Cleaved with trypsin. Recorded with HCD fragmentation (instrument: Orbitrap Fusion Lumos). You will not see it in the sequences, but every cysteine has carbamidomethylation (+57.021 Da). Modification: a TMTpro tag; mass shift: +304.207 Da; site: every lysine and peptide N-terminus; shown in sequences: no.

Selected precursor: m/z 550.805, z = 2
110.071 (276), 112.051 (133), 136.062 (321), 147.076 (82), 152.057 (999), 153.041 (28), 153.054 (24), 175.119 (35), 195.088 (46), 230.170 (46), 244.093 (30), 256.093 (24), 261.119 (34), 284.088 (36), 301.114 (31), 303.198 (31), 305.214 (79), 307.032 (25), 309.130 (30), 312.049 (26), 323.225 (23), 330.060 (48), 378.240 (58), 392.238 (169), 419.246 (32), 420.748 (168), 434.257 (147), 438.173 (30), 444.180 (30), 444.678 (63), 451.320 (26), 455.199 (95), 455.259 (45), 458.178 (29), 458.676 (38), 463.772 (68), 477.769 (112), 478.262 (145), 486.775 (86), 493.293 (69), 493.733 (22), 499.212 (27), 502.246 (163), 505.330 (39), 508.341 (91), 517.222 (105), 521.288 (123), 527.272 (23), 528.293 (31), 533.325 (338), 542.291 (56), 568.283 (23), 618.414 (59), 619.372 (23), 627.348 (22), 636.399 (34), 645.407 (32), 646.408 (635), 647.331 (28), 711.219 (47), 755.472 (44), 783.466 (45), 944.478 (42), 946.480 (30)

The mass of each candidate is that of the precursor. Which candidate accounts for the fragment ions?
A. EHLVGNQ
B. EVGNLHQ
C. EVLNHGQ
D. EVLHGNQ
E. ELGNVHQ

D
Matches among the b and y ions: 7 for A, 5 for B, 7 for C, 11 for D and 3 for E.

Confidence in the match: firm
Fragment annotation: 110.07 imm H, 147.08 y1, 195.09 int HG, 244.09 y2-NH3, 261.12 y2, 301.11 y3-NH3, 305.21 cleaved tag, 309.13 int HGN, 392.24 b4 2+, 420.75 b5 2+, 434.26 b1, 438.17 y4-NH3, 455.20 y4, 477.77 b6 2+, 505.33 a2, 533.33 b2, 542.29 parent-NH3 2+, 568.28 y5, 618.41 a3, 646.41 b3, 755.47 a4, 783.47 b4